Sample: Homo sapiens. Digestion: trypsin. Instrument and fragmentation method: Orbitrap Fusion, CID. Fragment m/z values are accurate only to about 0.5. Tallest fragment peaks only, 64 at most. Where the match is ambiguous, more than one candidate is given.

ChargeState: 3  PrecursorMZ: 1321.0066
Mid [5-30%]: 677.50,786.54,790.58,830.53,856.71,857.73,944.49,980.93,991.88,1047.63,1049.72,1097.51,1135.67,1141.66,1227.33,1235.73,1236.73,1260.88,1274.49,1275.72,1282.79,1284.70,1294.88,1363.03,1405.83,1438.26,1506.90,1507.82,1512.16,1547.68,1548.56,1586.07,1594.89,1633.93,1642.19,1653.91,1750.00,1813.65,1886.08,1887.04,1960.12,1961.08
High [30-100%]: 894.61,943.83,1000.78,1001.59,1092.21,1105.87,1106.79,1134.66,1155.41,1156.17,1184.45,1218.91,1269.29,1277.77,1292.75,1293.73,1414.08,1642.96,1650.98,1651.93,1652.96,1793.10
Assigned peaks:
mz,ion
677.50,y3
790.58,y4
1047.63,y6
1134.66,y7
1235.73,y8
1292.75,y9
1405.83,y10
1506.90,y11
1650.98,y13
1750.00,y14
1960.12,y16
980.93,y16^2+
944.49,b17^2+
1184.45,b22^2+
1414.08,b27^2+
1642.96,b31^2+
1275.72,y9-NH3
1633.93,y13-NH3 or b31-H2O^2+
1135.67,y7 M+1
1236.73,y8 M+1
1293.73,y9 M+1
1507.82,y11 M+1
1961.08,y16 M+1
Likeliest peptide: (+229.16)-ALEHCGGVDFLVCSAGVNPLVGSTLGTSEQIWDK(+229.16)
Confidence: 99%
Modifications: a TMT 6/10/11-plex tag on the N-terminus and a TMT 6/10/11-plex tag on K34 | Molecular formula: C169[13C]8H280N42[15N]2O54S2 | Precursor error: -4.7 ppm | Share of listed intensity explained: 32% | Bonds covered: 13 of 33 | Organism: Homo sapiens | Neutral mass: 3959.998 Da | Stretches of unproven order: A1-V17, P19-L20, E29-Q30, W32-K34